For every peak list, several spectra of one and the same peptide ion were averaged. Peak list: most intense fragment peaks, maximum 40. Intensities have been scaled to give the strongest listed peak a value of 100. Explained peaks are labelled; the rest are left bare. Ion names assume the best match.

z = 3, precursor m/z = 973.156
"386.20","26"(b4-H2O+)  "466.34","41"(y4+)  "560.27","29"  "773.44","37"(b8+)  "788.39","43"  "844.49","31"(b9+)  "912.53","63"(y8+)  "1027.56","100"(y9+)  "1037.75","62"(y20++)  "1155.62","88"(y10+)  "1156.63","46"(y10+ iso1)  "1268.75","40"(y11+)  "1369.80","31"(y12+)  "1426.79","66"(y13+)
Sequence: STSQLGQAAPSFGGTTGTLQDAFDLEAL[+6.0201]K 90%
Mods: a heavy SILAC label on L28
Molecular formula: C120[13C]6H199N33O46
Theoretical neutral mass: 2916.4448 Da
Intensity explained: 90%
Backbone bonds with an ion: 9 of 28
Protein: Aspartate-semialdehyde dehydrogenase (asd, P0A9Q9)
Taxon: Escherichia coli
Order not fixed by the main ion series: S1-A8, P10-T16, A22-L25, E26-K29

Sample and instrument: In terms of species, the sample is from Escherichia coli. Precursors were fragmented using HCD. Fragments were measured at unit resolution, so match them within 0.5 m/z.